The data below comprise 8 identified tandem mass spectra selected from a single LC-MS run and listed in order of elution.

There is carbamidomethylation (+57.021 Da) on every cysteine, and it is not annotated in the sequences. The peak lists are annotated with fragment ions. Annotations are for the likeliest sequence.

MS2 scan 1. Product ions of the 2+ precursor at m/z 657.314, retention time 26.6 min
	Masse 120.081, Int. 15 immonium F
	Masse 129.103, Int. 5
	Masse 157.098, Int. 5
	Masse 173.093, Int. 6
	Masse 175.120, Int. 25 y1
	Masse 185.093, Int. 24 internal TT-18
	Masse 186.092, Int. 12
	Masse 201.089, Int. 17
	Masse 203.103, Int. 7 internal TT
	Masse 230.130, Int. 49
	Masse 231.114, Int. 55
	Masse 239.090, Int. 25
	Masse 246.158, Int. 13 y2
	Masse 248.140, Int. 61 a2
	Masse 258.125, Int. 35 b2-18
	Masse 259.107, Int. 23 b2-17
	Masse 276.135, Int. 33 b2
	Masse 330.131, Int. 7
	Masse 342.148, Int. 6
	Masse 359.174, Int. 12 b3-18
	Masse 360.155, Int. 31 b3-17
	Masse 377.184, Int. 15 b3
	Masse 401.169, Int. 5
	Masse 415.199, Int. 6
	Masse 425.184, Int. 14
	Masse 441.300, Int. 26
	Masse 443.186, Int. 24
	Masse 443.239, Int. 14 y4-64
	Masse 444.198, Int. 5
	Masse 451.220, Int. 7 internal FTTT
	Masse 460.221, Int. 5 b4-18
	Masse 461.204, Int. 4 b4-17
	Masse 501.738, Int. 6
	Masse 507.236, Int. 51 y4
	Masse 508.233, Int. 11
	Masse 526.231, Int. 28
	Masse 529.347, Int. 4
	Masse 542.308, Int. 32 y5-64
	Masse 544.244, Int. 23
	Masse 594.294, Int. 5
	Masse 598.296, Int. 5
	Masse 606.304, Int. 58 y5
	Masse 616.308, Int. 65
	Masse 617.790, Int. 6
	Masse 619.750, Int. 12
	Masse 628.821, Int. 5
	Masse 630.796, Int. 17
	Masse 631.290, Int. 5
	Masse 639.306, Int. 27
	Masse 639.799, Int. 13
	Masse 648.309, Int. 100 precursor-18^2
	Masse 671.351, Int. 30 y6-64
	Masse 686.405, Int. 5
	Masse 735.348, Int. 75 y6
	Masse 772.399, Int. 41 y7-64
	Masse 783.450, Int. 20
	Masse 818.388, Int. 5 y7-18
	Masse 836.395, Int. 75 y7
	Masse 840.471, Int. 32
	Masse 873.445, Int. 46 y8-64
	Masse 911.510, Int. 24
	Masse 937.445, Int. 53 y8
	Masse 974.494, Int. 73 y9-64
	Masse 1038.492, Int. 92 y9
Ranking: {"QFTTTEVNM[Oxidation]AR": "99%"}
Formula: C54H88N16O20S
Organism: Homo sapiens
Stretches of unproven order: Q1-F2, N8-M9

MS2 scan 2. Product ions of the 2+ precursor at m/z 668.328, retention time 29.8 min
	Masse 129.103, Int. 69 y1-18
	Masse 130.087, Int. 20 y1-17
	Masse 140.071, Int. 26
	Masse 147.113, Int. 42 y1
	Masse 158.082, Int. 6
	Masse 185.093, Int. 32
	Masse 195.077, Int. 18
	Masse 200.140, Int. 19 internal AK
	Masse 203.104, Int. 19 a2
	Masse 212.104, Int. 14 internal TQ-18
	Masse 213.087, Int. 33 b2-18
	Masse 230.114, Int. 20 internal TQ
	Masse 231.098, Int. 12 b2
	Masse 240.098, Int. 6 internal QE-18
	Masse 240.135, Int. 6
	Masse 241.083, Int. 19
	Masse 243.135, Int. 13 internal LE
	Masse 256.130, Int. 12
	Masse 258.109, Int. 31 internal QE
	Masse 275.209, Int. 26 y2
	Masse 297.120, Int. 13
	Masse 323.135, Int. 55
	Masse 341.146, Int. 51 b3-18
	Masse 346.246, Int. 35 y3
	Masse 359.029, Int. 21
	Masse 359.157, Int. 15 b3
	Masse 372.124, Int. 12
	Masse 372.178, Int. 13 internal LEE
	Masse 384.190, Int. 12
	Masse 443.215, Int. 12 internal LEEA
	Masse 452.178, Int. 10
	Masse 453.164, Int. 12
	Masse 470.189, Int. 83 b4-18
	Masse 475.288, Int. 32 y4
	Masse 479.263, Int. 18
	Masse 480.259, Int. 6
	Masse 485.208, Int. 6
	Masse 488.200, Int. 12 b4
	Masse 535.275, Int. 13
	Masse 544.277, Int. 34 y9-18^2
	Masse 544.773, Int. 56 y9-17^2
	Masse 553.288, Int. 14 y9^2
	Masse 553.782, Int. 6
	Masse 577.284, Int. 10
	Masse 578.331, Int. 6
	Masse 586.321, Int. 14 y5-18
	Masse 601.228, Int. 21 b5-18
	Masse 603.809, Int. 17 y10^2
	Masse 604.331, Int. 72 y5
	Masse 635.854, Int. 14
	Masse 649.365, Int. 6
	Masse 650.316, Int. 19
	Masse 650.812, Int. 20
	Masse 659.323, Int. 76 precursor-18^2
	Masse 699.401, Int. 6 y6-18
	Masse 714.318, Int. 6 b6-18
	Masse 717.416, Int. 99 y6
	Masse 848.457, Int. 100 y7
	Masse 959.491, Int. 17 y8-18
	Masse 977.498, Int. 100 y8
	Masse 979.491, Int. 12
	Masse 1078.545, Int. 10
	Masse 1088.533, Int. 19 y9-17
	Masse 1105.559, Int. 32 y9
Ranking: {"ETQEMLEEAKK": "99%"}
Formula: C55H94N14O22S
Organism: Homo sapiens
Stretches of unproven order: none

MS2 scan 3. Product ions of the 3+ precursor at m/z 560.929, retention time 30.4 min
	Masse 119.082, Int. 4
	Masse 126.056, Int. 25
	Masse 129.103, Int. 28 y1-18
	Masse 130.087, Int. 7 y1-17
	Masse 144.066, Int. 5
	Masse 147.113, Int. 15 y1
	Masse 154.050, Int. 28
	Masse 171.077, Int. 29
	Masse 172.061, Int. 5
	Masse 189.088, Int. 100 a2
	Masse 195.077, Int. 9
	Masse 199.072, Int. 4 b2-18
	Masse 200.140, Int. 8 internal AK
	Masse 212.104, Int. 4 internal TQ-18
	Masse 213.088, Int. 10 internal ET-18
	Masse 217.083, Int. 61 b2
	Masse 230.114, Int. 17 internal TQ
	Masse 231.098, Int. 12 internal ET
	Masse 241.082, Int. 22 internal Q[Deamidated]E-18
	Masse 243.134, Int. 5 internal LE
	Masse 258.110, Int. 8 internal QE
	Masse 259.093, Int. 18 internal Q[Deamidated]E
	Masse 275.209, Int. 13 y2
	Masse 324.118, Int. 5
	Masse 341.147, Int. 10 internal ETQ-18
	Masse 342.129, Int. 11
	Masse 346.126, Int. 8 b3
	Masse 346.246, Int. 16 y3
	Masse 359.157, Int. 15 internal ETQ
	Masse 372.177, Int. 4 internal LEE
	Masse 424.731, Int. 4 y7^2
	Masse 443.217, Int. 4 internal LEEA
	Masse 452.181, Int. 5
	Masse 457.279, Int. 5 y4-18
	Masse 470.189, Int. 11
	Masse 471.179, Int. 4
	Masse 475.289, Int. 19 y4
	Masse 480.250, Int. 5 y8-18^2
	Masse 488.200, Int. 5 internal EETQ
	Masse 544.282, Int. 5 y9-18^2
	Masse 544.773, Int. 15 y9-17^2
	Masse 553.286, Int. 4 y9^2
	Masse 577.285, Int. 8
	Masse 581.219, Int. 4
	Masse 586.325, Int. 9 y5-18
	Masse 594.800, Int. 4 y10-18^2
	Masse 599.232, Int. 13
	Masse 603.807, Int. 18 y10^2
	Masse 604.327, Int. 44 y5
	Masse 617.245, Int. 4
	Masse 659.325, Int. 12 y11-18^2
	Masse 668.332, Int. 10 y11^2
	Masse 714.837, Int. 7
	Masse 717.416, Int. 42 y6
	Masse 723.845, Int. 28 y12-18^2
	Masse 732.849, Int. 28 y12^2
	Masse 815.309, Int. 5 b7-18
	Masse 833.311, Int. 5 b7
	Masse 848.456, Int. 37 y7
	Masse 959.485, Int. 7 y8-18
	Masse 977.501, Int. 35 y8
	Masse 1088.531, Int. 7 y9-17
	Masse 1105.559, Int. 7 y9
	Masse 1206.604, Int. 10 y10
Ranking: {"SQ[Deamidated]EETQEMLEEAKK": "99%"}
Formula: C68H113N17O30S
Organism: Homo sapiens
Stretches of unproven order: S1-Q2

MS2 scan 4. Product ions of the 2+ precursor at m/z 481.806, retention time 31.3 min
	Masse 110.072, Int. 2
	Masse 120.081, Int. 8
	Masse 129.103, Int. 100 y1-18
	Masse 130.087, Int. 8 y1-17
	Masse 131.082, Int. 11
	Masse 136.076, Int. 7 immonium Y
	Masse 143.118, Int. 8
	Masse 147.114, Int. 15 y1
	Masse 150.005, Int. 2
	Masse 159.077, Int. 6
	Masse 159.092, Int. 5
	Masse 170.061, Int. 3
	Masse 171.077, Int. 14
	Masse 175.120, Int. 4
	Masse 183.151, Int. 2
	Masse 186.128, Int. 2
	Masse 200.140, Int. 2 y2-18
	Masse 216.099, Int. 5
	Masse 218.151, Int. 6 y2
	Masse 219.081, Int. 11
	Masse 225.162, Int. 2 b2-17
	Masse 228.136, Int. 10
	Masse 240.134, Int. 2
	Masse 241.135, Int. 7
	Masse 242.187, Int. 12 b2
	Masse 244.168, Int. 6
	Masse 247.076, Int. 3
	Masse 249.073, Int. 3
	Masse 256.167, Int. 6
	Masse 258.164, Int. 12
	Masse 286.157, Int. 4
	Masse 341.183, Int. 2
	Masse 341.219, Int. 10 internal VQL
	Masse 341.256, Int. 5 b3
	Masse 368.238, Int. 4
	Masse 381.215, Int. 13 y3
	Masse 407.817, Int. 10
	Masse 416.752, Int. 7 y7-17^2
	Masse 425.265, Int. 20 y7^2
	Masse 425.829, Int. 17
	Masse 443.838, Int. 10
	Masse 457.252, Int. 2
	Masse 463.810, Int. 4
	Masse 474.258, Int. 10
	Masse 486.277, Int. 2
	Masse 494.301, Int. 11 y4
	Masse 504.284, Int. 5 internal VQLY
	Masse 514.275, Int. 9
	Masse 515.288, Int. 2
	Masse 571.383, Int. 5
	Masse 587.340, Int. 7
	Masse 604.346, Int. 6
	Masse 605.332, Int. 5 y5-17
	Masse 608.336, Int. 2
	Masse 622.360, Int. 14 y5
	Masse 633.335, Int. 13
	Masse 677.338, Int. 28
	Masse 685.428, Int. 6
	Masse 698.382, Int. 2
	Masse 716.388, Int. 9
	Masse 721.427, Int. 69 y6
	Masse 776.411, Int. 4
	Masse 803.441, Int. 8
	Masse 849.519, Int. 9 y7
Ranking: {"LKVQLYAK": "99%"}
Formula: C46H79N11O11
Organism: Homo sapiens
Stretches of unproven order: none

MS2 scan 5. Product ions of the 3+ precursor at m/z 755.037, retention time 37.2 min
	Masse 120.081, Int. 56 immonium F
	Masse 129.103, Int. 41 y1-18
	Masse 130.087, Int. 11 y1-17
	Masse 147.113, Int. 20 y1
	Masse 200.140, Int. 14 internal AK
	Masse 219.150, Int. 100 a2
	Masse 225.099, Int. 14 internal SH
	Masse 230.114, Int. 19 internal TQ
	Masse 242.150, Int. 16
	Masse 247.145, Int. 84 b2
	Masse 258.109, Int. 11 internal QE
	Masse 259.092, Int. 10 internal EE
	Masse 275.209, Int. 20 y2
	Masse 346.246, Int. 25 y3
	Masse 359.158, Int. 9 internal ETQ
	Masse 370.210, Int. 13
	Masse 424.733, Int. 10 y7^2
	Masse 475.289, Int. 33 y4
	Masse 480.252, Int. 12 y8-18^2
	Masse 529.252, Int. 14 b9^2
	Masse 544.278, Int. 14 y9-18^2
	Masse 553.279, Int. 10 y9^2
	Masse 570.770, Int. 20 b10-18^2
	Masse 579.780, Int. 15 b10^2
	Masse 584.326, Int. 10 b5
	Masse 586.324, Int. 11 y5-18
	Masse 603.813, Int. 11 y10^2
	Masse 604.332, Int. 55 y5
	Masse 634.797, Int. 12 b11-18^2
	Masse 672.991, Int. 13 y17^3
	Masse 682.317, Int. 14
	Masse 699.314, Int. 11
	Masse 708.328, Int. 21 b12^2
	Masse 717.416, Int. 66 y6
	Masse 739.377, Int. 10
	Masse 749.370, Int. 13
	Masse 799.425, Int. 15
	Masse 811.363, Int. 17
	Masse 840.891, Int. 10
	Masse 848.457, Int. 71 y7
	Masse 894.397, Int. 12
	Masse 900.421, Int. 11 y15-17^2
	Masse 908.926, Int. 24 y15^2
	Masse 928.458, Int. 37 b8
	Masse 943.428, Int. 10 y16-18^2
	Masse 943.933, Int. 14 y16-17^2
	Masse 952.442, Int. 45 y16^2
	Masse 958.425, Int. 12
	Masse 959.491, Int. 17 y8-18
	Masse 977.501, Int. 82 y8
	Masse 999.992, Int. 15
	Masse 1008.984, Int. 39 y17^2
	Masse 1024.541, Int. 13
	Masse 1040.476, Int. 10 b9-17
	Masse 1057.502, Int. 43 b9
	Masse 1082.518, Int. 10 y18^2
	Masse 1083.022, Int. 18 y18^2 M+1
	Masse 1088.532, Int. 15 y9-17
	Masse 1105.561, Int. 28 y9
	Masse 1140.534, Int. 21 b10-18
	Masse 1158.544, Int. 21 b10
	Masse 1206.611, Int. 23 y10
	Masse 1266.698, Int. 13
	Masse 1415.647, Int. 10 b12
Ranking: {"VFISHSQEETQEMLEEAKK": "99%"}
Formula: C97H155N25O35S
Organism: Homo sapiens
Stretches of unproven order: S6-E8

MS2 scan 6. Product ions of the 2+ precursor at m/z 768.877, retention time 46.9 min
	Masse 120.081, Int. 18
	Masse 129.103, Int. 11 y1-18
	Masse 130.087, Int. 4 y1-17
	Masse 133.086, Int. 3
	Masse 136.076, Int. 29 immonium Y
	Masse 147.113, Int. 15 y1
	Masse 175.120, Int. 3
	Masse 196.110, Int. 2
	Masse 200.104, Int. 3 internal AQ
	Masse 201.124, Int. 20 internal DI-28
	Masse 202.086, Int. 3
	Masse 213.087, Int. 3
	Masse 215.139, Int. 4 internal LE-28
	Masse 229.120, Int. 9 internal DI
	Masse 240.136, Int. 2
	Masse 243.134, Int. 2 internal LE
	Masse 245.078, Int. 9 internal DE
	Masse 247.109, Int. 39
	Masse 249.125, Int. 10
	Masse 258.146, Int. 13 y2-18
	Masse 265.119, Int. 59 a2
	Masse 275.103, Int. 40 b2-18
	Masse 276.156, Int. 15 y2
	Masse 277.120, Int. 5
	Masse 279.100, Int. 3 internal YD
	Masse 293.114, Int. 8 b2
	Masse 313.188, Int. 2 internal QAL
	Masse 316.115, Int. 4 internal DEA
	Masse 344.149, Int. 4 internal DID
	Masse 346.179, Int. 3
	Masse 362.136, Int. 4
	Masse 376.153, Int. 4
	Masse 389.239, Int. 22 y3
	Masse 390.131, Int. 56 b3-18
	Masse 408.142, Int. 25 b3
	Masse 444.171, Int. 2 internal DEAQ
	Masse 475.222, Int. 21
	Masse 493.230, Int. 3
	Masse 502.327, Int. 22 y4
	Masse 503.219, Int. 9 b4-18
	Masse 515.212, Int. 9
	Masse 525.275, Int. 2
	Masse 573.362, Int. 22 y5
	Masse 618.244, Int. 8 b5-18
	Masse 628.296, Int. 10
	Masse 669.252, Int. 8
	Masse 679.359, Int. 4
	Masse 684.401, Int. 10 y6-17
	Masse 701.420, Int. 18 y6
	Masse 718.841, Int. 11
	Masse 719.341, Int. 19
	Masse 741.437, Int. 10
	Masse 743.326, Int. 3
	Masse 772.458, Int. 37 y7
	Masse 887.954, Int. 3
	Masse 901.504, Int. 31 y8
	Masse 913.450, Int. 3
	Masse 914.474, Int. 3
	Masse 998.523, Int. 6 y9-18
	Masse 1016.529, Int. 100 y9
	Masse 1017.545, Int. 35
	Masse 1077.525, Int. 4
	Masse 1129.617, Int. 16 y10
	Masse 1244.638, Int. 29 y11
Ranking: {"EYDIDEAQALLEK": "99%"}
Formula: C67H105N15O26
Organism: Homo sapiens
Stretches of unproven order: E1-Y2

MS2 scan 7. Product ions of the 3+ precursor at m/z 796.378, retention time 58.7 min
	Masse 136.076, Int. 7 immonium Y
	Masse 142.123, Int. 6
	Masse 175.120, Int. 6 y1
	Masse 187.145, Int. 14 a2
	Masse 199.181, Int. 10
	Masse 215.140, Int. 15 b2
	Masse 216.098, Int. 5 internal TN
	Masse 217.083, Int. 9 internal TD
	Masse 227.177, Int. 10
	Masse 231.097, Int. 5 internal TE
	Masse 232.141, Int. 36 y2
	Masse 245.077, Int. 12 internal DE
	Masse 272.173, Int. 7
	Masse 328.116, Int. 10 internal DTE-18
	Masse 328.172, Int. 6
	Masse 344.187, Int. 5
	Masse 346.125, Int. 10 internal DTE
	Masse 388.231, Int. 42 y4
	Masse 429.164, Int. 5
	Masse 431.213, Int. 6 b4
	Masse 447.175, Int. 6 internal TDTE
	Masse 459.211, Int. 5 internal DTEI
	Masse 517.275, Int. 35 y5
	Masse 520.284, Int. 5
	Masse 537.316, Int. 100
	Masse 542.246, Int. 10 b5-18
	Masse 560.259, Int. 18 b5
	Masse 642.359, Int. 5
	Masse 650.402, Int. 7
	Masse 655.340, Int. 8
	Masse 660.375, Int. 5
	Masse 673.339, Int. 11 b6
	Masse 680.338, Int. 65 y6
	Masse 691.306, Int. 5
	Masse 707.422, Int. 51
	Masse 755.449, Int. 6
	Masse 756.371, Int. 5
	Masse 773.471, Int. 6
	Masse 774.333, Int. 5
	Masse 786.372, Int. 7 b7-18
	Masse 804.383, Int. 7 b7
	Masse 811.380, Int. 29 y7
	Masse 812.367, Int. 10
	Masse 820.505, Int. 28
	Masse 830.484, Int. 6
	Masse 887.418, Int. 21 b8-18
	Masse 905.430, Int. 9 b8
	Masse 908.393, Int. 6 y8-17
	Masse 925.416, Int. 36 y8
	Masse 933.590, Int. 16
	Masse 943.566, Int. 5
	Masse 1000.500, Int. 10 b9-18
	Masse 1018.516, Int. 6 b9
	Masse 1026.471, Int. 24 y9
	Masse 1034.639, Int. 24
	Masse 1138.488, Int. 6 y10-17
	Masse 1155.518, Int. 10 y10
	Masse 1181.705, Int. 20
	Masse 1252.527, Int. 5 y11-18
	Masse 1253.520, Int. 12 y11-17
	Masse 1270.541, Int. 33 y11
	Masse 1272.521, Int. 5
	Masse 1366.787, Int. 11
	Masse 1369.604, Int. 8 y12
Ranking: {"LTDTEIMTLVDETNMYEGVGR": "99%"}
Formula: C100H163N25O38S2
Organism: Homo sapiens
Stretches of unproven order: L1-T2, D3-T4, G18-V19

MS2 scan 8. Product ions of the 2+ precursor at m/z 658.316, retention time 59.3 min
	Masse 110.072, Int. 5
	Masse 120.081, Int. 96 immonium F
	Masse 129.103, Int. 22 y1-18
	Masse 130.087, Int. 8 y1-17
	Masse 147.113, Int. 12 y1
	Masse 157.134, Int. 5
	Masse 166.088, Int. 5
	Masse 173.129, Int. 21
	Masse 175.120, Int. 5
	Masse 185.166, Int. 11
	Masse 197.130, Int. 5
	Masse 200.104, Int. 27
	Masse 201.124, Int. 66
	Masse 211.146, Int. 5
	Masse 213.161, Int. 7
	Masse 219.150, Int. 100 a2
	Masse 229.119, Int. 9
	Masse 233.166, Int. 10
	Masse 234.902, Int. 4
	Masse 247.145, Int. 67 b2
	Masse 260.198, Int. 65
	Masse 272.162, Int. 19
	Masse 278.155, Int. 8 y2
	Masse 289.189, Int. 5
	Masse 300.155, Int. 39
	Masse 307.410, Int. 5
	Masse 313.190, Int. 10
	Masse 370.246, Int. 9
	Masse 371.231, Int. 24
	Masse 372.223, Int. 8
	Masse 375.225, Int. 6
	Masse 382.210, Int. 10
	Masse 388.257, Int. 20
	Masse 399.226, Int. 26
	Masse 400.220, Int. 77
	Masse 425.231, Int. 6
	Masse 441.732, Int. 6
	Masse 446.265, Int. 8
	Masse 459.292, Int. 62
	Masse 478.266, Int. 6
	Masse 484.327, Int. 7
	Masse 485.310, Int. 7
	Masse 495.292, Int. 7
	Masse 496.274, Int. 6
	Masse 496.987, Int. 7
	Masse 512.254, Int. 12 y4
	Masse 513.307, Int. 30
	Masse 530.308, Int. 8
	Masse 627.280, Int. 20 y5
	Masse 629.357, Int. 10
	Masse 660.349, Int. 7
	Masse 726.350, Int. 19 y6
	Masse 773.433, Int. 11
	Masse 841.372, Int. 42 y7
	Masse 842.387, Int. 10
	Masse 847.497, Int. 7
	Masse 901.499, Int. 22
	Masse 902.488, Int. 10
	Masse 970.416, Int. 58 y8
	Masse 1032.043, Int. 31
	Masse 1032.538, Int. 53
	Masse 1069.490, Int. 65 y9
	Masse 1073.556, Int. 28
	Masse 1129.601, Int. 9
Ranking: {"VFVEDVDSFMK": "99%"}
Formula: C60H90N12O19S
Organism: Homo sapiens
Stretches of unproven order: V1-F2, S8-F9

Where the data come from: This one is from Homo sapiens. Peptide fragmentation: HCD.